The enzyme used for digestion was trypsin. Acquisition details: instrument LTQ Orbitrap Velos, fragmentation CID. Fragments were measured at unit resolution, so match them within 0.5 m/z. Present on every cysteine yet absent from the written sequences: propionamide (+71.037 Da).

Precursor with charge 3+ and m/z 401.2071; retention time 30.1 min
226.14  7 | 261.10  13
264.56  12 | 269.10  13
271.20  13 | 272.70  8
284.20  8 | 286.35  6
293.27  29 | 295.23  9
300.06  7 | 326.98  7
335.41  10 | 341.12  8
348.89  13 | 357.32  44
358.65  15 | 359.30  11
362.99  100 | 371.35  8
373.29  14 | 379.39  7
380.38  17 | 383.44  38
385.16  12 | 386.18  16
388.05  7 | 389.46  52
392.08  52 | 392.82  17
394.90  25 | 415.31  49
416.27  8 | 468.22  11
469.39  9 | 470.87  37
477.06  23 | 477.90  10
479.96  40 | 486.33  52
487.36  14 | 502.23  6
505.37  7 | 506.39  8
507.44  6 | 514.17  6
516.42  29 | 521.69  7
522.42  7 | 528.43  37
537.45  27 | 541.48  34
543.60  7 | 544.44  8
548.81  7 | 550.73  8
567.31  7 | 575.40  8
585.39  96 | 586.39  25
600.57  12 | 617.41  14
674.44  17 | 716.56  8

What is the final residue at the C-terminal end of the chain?
Lysine, K.

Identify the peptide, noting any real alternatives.
- DKEIMGLMHK (almost certain, 99%)

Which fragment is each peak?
[(284.20, "y2+"), (293.27, "y5++"), (362.99, "y9+++"), (373.29, "b3+"), (415.31, "y3+"), (416.27, "y3+ isotope"), (479.96, "y8++"), (486.33, "b4+"), (487.36, "b4+ isotope"), (528.43, "y4+"), (585.39, "y5+"), (586.39, "y5+ isotope"), (617.41, "b5+"), (674.44, "b6+"), (716.56, "y6+")]

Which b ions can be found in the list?
b3, b4, b5 and b6.

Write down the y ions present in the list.
y2, y3, y4, y5, y6, y8 and y9.

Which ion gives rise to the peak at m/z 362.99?
The peak at m/z 362.99 is assigned to y9+++, which represents the last 9 residues (KEIMGLMHK), charge 3+.